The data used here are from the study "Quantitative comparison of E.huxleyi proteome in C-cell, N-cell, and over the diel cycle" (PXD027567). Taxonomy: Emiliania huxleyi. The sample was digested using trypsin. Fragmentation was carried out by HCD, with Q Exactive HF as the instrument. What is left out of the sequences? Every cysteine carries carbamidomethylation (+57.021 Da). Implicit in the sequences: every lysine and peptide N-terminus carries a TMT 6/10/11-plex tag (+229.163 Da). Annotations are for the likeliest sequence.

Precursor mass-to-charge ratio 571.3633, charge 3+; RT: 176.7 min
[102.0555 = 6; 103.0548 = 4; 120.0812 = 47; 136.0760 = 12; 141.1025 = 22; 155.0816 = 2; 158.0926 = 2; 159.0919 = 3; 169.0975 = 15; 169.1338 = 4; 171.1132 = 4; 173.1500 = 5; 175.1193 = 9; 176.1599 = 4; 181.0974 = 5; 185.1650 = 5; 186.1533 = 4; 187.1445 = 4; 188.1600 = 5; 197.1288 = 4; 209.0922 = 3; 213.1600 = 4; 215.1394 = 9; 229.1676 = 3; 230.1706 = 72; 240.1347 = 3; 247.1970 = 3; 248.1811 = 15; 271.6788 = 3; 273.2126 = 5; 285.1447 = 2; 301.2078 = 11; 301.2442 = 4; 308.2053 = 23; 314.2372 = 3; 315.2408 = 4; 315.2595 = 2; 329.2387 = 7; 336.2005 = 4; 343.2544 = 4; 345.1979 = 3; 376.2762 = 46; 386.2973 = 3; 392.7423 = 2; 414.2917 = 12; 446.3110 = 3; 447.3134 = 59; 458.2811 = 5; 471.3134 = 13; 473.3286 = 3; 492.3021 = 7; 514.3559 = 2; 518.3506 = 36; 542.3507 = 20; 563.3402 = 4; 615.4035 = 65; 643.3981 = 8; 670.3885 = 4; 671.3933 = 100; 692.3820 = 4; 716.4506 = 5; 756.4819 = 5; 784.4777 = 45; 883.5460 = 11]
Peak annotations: 376.2762 [y1 +K] | 447.3134 [y2 +A] | 518.3506 [y3 +A] | 615.4035 [y4 +P] | 308.2053 [y4^2] | 716.4506 [y5 +T] | 301.2078 [b1 +A] | 414.2917 [b2 +L] | 471.3134 [b3 +G] | 542.3507 [b4 +A] | 671.3933 [b5 +E] | 784.4777 [b6 +L] | 883.5460 [b7 +V] | 273.2126 [a1] | 386.2973 [a2] | 514.3559 [a4] | 643.3981 [a5] | 756.4819 [a6] | 141.1025 [int PA-CO] | 169.0975 [int PA] | 171.1132 [int LG] | 185.1650 [int LV-CO] | 187.1445 [int LT-CO] | 197.1288 [int LT-H2O] | 213.1600 [int LV] | 215.1394 [int LT] | 240.1347 [int PAA] | 102.0555 [immonium E] | 230.1706 [whole tag]
Rank 1: ALGAELVLTPAAK (99%)
Modifications: only the fixed ones; Monoisotopic mass: 1711.0650 Da; Mass error: +1.8 ppm; Intensity explained: 76%; Backbone bonds with an ion: 12 of 12; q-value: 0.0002